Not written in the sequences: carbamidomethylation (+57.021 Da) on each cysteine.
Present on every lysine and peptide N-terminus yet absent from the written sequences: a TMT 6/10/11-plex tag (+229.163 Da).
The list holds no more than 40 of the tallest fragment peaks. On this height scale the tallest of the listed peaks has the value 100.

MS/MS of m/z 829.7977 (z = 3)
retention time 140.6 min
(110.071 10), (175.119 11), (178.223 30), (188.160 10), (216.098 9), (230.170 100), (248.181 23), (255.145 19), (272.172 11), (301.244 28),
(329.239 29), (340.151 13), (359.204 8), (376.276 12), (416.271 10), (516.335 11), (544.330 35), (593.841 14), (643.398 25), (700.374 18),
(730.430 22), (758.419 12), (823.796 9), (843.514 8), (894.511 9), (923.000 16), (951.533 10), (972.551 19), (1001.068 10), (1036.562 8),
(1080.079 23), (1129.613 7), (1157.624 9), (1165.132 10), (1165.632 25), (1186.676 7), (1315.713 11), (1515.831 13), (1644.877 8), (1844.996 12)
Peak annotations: y1+ = 175.119 | y2+ = 272.172 | y3+ = 359.204 | y6+ = 700.374 | y8+ = 1186.676 | y8++ = 593.841 | y9+ = 1315.713 | y11+ = 1515.831 | y11++ = 758.419 | y12+ = 1644.877 | y14+ = 1844.996 | y14++ = 923.000 | y16++ = 1036.562 | y17++ = 1080.079 | b1+ = 329.239 | b2+ = 416.271 | b3+ = 544.330 | b4+ = 643.398 | b5+ = 730.430 | b6+ = 843.514 | b7+ = 972.551 | b12++ = 894.511 | b13++ = 951.533 | b14++ = 1001.068 | y2-NH3+ = 255.145 | a1+ = 301.244 | a3+ = 516.335 | precursor-H2O+++ = 823.796 | int. SQ = 216.098 | whole tag = 230.170
Candidates:
1) VSQVSLESLEKENVQSPR	99%
Formula: C101[13C]8H185N27[15N]2O36
Bonds covered: 15 of 17
Protein: Nestin (Nes, Q6P5H2)
Residues: 879-896
Neutral mass: 2486.371 Da
Order taken from the database: S8-L9, K11-E12

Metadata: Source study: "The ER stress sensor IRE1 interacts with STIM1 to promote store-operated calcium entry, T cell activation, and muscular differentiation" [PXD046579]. The sample is from Mus musculus. Lysis, trypsin digestion, TMT labelling, pooling, Fe-NTA phosphopeptide enrichment; nanoLC C18 180 min gradient on Orbitrap Fusion Lumos, DDA with HCD MS2 in Orbitrap. The sample was digested using trypsin. Instrument = Orbitrap Fusion Lumos; fragmentation = HCD.